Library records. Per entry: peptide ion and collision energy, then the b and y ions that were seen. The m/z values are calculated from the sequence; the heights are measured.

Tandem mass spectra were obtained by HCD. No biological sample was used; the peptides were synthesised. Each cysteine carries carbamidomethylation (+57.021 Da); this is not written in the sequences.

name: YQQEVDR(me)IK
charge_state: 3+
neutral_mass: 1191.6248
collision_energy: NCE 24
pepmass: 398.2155
masses: [451.2587, 515.2880, 545.3406, 292.1292, 644.4090, 322.7081, 430.3136, 773.4516, 387.2294, 147.1128, 549.2303, 215.6604, 420.1878, 273.1739, 467.2249]
heights: [1000, 900, 450, 420, 300, 240, 190, 180, 150, 130, 110, 100, 80, 40, 20]
assignment: ["y7^2+", "y8^2+", "y4", "b2", "y5", "y5^2+", "y3", "y6", "y6^2+", "y1", "b4", "y3^2+", "b3", "y4^2+", "b7^2+"]

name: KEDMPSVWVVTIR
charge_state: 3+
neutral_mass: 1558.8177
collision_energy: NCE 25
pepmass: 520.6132
masses: [488.3191, 787.3655, 587.3875, 773.4669, 389.2507, 973.4448, 387.2371, 688.2971, 504.2122, 187.0895, 487.2260, 288.2030, 294.1974, 1072.5132, 175.1190, 244.6632, 536.7603, 344.6522, 872.5353]
heights: [1000, 670, 650, 420, 340, 260, 210, 200, 110, 100, 100, 50, 50, 50, 40, 30, 30, 20, 20]
assignment: ["y4", "b7", "y5", "y6", "y3", "b8", "y6^2+", "b6", "b4", "b3^2+", "b8^2+", "y2", "y5^2+", "b9", "y1", "y4^2+", "b9^2+", "b6^2+", "y7"]

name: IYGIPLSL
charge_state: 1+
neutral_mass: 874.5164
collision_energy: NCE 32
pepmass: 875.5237
masses: [429.2708, 334.1761, 277.1547, 219.1339, 332.2180, 544.3130, 447.2602, 542.3548]
heights: [1000, 730, 250, 140, 60, 50, 30, 20]
assignment: ["y4", "b3", "b2", "y2", "y3", "b5", "b4", "y5"]

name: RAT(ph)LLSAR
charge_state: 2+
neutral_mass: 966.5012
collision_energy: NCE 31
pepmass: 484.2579
masses: [559.3562, 175.1190, 228.1455, 446.2722, 333.1881, 246.1561, 635.3276, 409.1595, 722.3597, 522.2436]
heights: [1000, 800, 300, 290, 220, 130, 130, 90, 60, 40]
assignment: ["y5", "y1", "b2", "y4", "y3", "y2", "b5", "b3", "b6", "b4"]

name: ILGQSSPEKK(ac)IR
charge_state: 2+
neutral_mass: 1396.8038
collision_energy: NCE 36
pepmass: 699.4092
masses: [812.4988, 1171.6429, 986.5629, 899.5309, 175.1190, 586.3195, 227.1754, 642.8671, 406.7531, 284.1969, 458.3085, 715.4461, 288.2030]
heights: [1000, 880, 780, 450, 400, 360, 300, 290, 110, 90, 90, 70, 60]
assignment: ["y6", "y10", "y8", "y7", "y1", "b6", "b2", "y11^2+", "y6^2+", "b3", "y3", "y5", "y2"]

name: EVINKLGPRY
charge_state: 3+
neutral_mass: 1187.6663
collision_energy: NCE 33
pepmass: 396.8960
masses: [492.2565, 605.3406, 424.2429, 435.2350, 367.2214, 733.4355, 480.7849, 847.4785, 218.1212, 229.1183, 182.0812, 338.1823, 246.6319]
heights: [1000, 600, 310, 250, 190, 120, 100, 80, 60, 40, 30, 30, 10]
assignment: ["y4", "y5", "y7^2+", "y3", "y6^2+", "y6", "y8^2+", "y7", "y3^2+", "b2", "y1", "y2", "y4^2+"]

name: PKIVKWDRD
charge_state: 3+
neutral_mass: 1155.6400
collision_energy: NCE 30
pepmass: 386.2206
masses: [591.2521, 405.1729, 719.3471, 530.3009, 818.4155, 290.1459, 226.1550, 339.2391, 360.1772, 466.2534, 409.7114, 931.4996, 438.3075, 283.7049, 134.0448, 296.1297]
heights: [1000, 430, 430, 390, 330, 250, 230, 210, 200, 170, 120, 100, 90, 80, 30, 10]
assignment: ["y4", "y3", "y5", "y8^2+", "y6", "y2", "b2", "b3", "y5^2+", "y7^2+", "y6^2+", "y7", "b4", "b5^2+", "y1", "y4^2+"]